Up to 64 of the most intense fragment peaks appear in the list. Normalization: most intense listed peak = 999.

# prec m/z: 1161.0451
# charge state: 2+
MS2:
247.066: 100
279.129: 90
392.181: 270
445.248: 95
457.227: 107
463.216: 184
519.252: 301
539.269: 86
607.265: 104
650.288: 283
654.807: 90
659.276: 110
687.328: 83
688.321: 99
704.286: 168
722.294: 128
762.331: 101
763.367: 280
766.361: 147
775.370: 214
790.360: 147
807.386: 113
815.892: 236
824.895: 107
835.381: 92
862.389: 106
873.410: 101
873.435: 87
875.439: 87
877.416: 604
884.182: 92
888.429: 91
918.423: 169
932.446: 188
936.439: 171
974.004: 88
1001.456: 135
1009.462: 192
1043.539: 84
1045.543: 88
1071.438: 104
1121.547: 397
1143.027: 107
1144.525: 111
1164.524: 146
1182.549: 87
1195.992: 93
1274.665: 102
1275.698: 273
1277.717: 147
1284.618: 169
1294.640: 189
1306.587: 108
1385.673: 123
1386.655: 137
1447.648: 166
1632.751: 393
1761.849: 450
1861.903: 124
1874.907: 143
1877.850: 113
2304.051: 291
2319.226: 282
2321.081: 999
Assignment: LDYAGSDLTTYLMNLMNNSGK (prob. 99%)
Elemental formula: C99H157N25O35S2
Theoretical neutral mass: 2320.0715 Da
Matched intensity: 41%
Backbone bonds with an ion: 12 of 20
Stretches of unproven order: L1-Y3, G5-S6, L12-M13, N17-K21
Peak labels: 392.181 b3+; 463.216 b4+; 519.252 y5+; 607.265 b6+; 650.288 y6+; 704.286 b7-H2O+; 722.294 b7+; 763.367 y7+; 807.386 a8+; 835.381 b8+; 877.416 y8+; 918.423 b9-H2O+; 936.439 b9+; 1121.547 y10+; 1182.549 b11-H2O+; 1284.618 y11+; 1385.673 y12+; 2321.081 precursor+

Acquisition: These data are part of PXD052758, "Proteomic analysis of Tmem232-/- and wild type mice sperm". The biological source of the sample is Mus musculus. Conditions of this sample: material: sperm from caudal epididymis; time: 8 weeks old; multiplexed genotypes: Tmem232 knockout and wild type. The digesting enzyme was trypsin. What were the spectra measured on? timsTOF Pro. These are deconvoluted peaks, so an ion of higher charge, the precursor included, can appear at its 1+ m/z.